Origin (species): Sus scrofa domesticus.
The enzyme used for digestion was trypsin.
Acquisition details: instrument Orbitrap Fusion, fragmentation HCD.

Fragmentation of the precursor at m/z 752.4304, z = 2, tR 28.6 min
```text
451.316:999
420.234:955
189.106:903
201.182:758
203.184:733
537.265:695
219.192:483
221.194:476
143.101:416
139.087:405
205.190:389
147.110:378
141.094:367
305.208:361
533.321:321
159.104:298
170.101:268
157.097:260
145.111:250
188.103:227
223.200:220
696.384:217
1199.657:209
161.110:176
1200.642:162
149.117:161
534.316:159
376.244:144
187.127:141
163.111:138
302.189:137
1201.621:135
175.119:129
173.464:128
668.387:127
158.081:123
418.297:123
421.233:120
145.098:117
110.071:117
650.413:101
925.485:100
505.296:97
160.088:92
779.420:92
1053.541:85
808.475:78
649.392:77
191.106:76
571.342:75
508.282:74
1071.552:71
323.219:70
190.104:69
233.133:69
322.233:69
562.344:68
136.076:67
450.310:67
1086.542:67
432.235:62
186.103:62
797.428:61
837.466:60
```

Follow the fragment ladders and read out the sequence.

The neutral mass is 1502.846 Da for the 2+ precursor at m/z 752.4304.

b ladder from the N-terminus, baseline proton = 1.007:
b1 420.234: +419.227 = D with the terminal +304.21
b2 533.321: +113.087 = L/I
b3 696.384: +163.063 = Y
b4 797.428: +101.044 = T
b5 925.485: +128.057 = Q
b6 1053.541: +128.056 = Q
MH+ - H2O - last b ion: 432.30 = K(+304.21)

Match = [+304.2054]-DLYTQQK[+304.2054], mass (calc.) = 1502.855 Da. The masses do not tell L from I, so that choice is not read from the ladders.

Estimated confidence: 99%
Ion assignments:
451.316 y1
808.475 y4
420.234 b1
533.321 b2
696.384 b3
797.428 b4
925.485 b5
1053.541 b6
562.344 y2-NH3
779.420 b4-H2O
668.387 a3
136.076 Y immonium
305.208 whole tag